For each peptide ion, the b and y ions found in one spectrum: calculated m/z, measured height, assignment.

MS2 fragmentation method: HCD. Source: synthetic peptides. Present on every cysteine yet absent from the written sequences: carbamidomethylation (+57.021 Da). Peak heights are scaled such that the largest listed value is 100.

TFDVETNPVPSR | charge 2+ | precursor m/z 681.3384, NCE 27
175.119 | 3 y1
249.123 | 37 b2
262.151 | 4 y2
359.204 | 98 y3
364.150 | 76 b3
458.272 | 6 y4
463.219 | 18 b4
555.325 | 100 y5
592.261 | 16 b5
630.815 | 2 y11++
669.368 | 38 y6
693.309 | 7 b6
770.416 | 64 y7
807.352 | 9 b7
899.458 | 78 y8
904.405 | 3 b8
998.527 | 29 y9
1003.473 | 8 b9
1113.553 | 84 y10

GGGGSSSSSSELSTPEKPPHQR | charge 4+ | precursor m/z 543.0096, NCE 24
115.050 | 9 b2
172.072 | 5 b3
175.119 | 5 y1
229.093 | 11 b4
316.125 | 9 b5
330.182 | 12 y8+++
363.865 | 5 y9+++
381.722 | 5 y6++
392.876 | 5 y10+++
430.570 | 5 y11+++
494.770 | 100 y8++
502.595 | 7 y13+++
531.606 | 9 y14+++
545.294 | 32 y9++
560.616 | 16 y15+++
588.810 | 77 y10++
589.627 | 5 y16+++
618.638 | 18 y17+++
634.342 | 16 y5
645.352 | 32 y11++
647.648 | 14 y18+++
666.656 | 5 y19+++
685.663 | 11 y20+++
709.873 | 12 y12++
753.389 | 21 y13++
796.905 | 20 y14++
840.421 | 14 y15++
880.328 | 14 b11
883.937 | 5 y16++
927.453 | 5 y17++

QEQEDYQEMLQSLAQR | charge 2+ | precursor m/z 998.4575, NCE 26
175.119 | 26 y1
258.108 | 43 b2
303.178 | 33 y2
374.215 | 84 y3
386.167 | 22 b3
487.299 | 29 y4
515.210 | 14 b4
574.331 | 100 y5
630.237 | 19 b5
702.389 | 100 y6
793.300 | 20 b6
815.473 | 79 y7
869.907 | 21 y14++
921.358 | 14 b7
946.514 | 89 y8
1050.401 | 12 b8
1075.556 | 98 y9
1181.442 | 10 b9
1203.615 | 84 y10
1294.526 | 9 b10
1366.678 | 48 y11
1422.584 | 5 b11
1481.705 | 28 y12
1610.748 | 14 y13

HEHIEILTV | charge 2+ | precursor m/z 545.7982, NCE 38
110.071 | 20 H immonium
118.086 | 30 y1
219.134 | 53 y2
259.130 | 9 b4++
267.109 | 22 b2
323.651 | 64 b5++
380.193 | 43 b6++
404.168 | 35 b3
517.252 | 25 b4
646.294 | 100 b5
759.378 | 44 b6
872.462 | 8 b7

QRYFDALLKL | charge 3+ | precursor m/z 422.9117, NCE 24
132.102 | 11 y1
187.144 | 2 y3++
224.619 | 3 b3++
243.686 | 17 y4++
260.197 | 50 y2
279.205 | 9 y5++
285.167 | 8 b2
298.153 | 3 b4++
336.718 | 2 y6++
355.666 | 40 b5++
373.281 | 100 y3
391.185 | 16 b6++
447.727 | 3 b7++
448.230 | 26 b3
486.365 | 66 y4
557.402 | 47 y5
568.317 | 5 b9++
569.835 | 7 y9++
595.299 | 16 b4
672.429 | 24 y6
710.326 | 48 b5
781.363 | 43 b6
819.497 | 1 y7
894.447 | 8 b7
1007.531 | 5 b8

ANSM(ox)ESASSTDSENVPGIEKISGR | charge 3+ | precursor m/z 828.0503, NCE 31
175.119 | 3 y1
186.087 | 8 b2
232.140 | 2 y2
273.119 | 4 b3
319.172 | 9 y3
430.253 | 3 y8++
432.257 | 5 y4
478.780 | 33 y9++
549.197 | 4 b5
560.352 | 7 y5
689.394 | 8 y6
750.886 | 2 y14++
801.410 | 4 y15++
844.926 | 5 y16++
859.500 | 6 y8
888.442 | 8 y17++
923.961 | 5 y18++
956.552 | 100 y9
967.477 | 8 y19++
1031.998 | 6 y20++
1055.621 | 2 y10
1169.664 | 6 y11
1298.706 | 2 y12
1385.738 | 3 y13
1500.765 | 3 y14